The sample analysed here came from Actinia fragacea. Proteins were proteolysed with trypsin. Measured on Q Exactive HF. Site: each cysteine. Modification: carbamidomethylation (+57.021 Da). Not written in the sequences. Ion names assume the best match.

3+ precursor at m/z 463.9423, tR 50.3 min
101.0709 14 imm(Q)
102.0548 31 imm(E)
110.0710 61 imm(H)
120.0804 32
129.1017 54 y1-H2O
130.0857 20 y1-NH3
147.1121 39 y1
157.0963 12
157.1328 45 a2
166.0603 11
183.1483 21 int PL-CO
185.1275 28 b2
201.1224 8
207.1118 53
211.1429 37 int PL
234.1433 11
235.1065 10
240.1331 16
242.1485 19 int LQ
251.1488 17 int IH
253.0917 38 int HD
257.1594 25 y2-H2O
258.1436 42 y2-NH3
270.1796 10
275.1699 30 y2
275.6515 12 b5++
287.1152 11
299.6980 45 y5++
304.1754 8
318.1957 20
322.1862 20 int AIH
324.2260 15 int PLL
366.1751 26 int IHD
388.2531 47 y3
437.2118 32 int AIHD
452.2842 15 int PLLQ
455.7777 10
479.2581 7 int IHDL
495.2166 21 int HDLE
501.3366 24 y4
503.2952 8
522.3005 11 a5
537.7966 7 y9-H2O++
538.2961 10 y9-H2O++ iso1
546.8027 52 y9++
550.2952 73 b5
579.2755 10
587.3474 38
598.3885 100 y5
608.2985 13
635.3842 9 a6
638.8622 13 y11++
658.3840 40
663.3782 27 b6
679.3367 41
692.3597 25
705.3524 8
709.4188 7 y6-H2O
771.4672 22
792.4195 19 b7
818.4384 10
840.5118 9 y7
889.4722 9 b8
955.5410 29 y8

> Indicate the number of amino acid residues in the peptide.
12 residues.

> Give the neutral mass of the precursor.
Using (m/z − 1.00728) × 3, the mass is 1388.805 Da.

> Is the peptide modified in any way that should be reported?
No, nothing to report.

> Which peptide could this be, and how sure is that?
1. IAIHDLEPLLQK: confident, 99%

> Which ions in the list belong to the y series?
y1, y2, y3, y4, y5, y7, y8, y9 and y11.

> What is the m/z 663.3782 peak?
The peak at m/z 663.3782 belongs to b6, i.e. the first 6 residues (IAIHDL), charge 1+.

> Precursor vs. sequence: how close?
Calculated m/z 463.9415 implies an error of +1.7 ppm.

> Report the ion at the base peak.
It is y5 at m/z 598.3885: the last 5 residues (PLLQK), charge 1+.